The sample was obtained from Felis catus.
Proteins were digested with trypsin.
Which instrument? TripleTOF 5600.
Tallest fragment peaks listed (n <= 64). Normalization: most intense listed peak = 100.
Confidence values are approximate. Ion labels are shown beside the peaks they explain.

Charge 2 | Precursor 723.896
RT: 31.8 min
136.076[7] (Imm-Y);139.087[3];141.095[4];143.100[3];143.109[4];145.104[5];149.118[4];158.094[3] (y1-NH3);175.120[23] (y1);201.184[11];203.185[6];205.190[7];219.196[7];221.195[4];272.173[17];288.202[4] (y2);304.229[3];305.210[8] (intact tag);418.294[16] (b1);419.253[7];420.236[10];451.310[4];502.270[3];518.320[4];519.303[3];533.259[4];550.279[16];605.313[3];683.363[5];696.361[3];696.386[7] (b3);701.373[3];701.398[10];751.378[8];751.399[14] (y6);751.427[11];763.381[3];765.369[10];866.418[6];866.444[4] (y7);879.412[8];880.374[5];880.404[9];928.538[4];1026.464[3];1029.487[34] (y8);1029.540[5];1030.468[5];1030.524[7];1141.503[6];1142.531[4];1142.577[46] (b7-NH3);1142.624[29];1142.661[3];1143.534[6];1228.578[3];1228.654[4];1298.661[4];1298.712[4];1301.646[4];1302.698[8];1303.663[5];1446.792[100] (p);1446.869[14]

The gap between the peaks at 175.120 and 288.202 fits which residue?
The spacing comes out at 113.082. That corresponds to leucine or isoleucine (L/I), residue mass 113.084.

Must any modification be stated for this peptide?
Yes, the peptide has an iTRAQ 8-plex tag on the N-terminus.

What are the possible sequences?
[iTRAQ8plex]-IYDYNSVIR
ID confidence: secure, 99%